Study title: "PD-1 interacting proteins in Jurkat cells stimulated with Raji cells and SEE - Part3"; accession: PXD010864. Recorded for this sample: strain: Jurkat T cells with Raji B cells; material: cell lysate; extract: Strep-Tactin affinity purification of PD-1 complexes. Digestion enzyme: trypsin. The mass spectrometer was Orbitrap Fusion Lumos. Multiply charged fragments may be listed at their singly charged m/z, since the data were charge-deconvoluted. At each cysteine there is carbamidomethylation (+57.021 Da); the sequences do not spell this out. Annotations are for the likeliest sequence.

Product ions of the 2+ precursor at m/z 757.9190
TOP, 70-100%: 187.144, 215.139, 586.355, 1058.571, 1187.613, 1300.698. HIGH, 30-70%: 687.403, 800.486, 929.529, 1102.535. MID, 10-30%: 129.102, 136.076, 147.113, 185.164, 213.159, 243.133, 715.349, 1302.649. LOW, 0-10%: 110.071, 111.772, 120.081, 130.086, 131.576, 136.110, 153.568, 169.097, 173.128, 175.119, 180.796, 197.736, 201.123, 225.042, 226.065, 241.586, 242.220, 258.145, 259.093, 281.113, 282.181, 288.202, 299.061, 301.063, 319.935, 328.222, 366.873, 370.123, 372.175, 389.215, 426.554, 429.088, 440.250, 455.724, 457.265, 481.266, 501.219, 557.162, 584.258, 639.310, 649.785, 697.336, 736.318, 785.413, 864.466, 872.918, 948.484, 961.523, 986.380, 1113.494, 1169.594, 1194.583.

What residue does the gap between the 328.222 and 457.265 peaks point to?
Between the peaks lies a gap of 129.043, matching glutamate (E), for which the residue mass is 129.043.

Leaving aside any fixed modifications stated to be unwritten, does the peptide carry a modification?
No reportable modification.

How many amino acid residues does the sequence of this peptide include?
Peptide length = 13 residues.

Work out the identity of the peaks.
147.113 -> y1, 586.355 -> y5, 687.403 -> y6, 800.486 -> y7, 929.529 -> y8, 1058.571 -> y9, 1187.613 -> y10, 1300.698 -> y11, 215.139 -> b2, 328.222 -> b3, 457.265 -> b4, 715.349 -> b6, 129.102 -> y1-H2O, 130.086 -> y1-NH3, 258.145 -> y2-NH3, 1169.594 -> y10-H2O, 697.336 -> b6-H2O, 187.144 -> a2, 243.133 -> LE internal, 259.093 -> EE internal, 372.175 -> LEE internal, 440.250 -> PTIQ internal, 501.219 -> LEEE internal

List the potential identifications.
{"TILEEEITPTIQK": "99%"}

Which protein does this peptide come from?
Structural maintenance of chromosomes protein 2 (SMC2, O95347), residues 197 to 209.

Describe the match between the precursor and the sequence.
-0.3 ppm, based on a calculated m/z of 757.9192.